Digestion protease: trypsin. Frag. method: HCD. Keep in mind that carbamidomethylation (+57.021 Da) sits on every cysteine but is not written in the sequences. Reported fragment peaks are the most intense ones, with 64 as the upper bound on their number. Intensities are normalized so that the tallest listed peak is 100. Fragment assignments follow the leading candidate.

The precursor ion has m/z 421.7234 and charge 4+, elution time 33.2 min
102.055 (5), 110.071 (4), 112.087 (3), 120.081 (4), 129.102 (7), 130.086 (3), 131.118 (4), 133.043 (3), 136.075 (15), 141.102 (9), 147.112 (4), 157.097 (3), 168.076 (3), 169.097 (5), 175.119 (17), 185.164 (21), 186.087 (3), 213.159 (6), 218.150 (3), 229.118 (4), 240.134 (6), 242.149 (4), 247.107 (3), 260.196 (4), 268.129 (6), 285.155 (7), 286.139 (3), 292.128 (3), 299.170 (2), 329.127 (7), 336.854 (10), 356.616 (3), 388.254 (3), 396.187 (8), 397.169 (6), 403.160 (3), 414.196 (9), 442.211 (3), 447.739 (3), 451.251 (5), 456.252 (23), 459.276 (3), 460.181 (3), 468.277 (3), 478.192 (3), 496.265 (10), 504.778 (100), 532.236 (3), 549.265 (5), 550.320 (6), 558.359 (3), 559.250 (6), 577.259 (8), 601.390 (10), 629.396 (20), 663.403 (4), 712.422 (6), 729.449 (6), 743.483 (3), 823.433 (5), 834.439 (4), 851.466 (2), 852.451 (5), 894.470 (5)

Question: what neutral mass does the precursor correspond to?
The calculation (m/z − 1.00728) × 4 returns 1682.864 Da.

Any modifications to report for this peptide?
No, none.

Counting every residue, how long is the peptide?
A total of 14 residues.

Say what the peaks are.
175.12 y_1, 468.28 y_3, 456.25 y_7^2+, 504.78 y_8^2+, 336.85 y_8^3+, 186.09 b_2, 285.16 b_3, 414.20 b_4, 577.26 b_5, 451.25 y_3-NH3, 550.32 y_4-NH3, 663.40 y_5-NH3, 823.43 y_6-NH3, 894.47 y_7-NH3, 447.74 y_7-NH3^2+, 496.27 y_8-NH3^2+, 168.08 b_2-H2O, 268.13 b_3-NH3, 396.19 b_4-H2O, 397.17 b_4-NH3, 559.25 b_5-H2O, 549.27 a_5, 129.10 int(GV-CO), 141.10 int(PA-CO), 157.10 int(GV), 169.10 int(PA), 185.16 int(LV-CO), 213.16 int(LV), 229.12 int(VE), 286.14 int(GVE), 329.13 int(PAC), 442.21 int(PACL), 102.06 imm. E, 110.07 imm. H, 112.09 imm. R-NH3, 133.04 imm. C(cam), 136.08 imm. Y

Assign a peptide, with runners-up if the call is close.
1. QGVEYVPACLVHRR 99%

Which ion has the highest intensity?
Assignment for m/z 504.778: y_8^2+, i.e. the last 8 residues (PACLVHRR), charge 2+.

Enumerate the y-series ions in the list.
y1, y3, y7 and y8.

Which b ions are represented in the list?
b2, b3, b4 and b5.